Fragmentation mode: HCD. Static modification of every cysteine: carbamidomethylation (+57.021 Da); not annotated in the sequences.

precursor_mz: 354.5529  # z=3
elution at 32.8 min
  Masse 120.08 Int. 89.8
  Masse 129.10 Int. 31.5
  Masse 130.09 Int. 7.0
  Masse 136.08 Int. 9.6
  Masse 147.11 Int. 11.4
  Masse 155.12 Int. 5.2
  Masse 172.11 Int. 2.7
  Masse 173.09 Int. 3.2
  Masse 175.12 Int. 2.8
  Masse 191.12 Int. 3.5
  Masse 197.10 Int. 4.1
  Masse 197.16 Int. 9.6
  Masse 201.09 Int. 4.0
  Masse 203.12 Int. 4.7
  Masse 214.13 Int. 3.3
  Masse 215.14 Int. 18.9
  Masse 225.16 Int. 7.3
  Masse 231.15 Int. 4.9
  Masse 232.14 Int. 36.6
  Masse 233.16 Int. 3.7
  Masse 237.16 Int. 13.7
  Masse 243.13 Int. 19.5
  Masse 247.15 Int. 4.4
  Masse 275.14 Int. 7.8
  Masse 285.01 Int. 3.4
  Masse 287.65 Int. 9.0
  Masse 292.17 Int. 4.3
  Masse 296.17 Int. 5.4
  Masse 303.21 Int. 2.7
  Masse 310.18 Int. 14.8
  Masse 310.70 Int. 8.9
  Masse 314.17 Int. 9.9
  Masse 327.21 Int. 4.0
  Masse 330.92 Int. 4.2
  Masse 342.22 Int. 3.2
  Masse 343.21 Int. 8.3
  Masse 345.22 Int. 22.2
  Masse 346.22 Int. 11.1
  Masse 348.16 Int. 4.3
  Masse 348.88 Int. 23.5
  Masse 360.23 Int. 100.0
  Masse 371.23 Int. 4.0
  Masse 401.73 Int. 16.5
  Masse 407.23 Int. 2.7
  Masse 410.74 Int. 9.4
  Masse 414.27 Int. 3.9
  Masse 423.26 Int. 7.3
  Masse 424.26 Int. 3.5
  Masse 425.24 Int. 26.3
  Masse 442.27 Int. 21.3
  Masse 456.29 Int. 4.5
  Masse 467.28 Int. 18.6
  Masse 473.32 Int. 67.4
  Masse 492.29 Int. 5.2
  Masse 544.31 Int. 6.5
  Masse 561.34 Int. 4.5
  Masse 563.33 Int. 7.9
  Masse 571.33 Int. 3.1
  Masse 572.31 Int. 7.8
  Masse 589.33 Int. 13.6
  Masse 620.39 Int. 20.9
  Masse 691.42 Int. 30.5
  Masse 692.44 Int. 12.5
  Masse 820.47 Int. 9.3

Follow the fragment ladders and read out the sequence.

At charge 3+, a precursor m/z of 354.5529 gives a neutral mass of 1060.637 Da.

In the y series, reading runs from the C-terminus and begins at water plus a proton (19.018):
y1 147.11: +128.09 = K
y2 303.21: +156.10 = R
y3 360.23: +57.02 = G
y4 473.32: +113.09 = L/I
y5 620.39: +147.07 = F
y6 691.42: +71.03 = A
y7 820.47: +129.05 = E
Subtract the last y ion from the whole peptide (MH+): 241.17 = possibly K + L/I (order not shown)

Series: b; read from: N-terminus; start: a proton (1.007):
b? 371.23: +370.22 = a stretch of undetermined residues
b? 442.27: +71.04 = A
b? 589.33: +147.06 = F

These steps get as far as <gap 241.17>EAFLGRK, leaving the gaps open. Any L could be I.

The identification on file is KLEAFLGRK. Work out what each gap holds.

KL accounts for the 241.17 gap (calc. 241.179).
Whole peptide: calculated 1060.639 Da, measured 1060.637.

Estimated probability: 0.99
Annotation: 120.08: imm. F, 129.10: y1-H2O, 130.09: y1-NH3, 147.11: y1, 172.11: y3-NH3++, 173.09: int EA-CO, 201.09: int EA, 214.13: int GR, 215.14: int LE-CO, 225.16: b2-NH3, 237.16: y4++, 243.13: int LE, 303.21: y2, 310.70: y5++, 314.17: int LEA, 327.21: int LGR, 342.22: y3-H2O, 343.21: y3-NH3, 348.16: int EAF, 348.88: precursor-NH3+++, 360.23: y3, 371.23: b3, 401.73: y7-H2O++, 410.74: y7++, 414.27: a4, 424.26: b4-H2O, 425.24: b4-NH3, 442.27: b4, 456.29: y4-NH3, 467.28: y8++, 473.32: y4, 561.34: a5, 571.33: b5-H2O, 572.31: b5-NH3, 589.33: b5, 620.39: y5, 691.42: y6, 820.47: y7